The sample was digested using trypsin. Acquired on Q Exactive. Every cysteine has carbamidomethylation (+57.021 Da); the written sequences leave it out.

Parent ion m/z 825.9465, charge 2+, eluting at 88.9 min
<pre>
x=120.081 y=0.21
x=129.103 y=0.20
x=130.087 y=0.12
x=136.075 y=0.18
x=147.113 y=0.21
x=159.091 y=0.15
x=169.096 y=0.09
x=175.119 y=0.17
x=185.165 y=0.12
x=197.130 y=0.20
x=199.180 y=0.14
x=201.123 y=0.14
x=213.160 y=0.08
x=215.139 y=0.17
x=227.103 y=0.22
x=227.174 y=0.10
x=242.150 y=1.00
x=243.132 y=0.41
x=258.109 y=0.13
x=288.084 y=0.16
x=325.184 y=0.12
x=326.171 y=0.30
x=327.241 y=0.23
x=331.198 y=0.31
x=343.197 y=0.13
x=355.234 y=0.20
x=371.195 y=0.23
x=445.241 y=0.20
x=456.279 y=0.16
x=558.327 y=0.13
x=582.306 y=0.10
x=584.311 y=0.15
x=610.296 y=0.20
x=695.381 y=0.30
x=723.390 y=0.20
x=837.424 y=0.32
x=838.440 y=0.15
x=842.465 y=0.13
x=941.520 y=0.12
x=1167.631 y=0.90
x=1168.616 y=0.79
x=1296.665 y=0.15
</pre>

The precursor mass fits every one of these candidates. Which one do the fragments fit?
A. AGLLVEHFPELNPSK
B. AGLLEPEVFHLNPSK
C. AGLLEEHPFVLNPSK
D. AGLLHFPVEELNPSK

B; AGLLEPEVFHLNPSK.

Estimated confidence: 0.99
Ions assigned: y1 +K (147.113), y3 +PS (331.198), y4 +N (445.241), y5 +L (558.327), y6 +H (695.381), y8 +VF (941.520), y10 +PE (1167.631), y10++ (584.311), y11 +E (1296.665), b3 +AGL (242.150), b4 +L (355.234), y1-H2O (129.103), y1-NH3 (130.087), a4 (327.241), internal LL-CO (199.180), internal LE-CO (215.139), internal EP (227.103), internal LL (227.174), internal LE (243.132), internal PEV (326.171), internal PEVFH (610.296), imm F (120.081)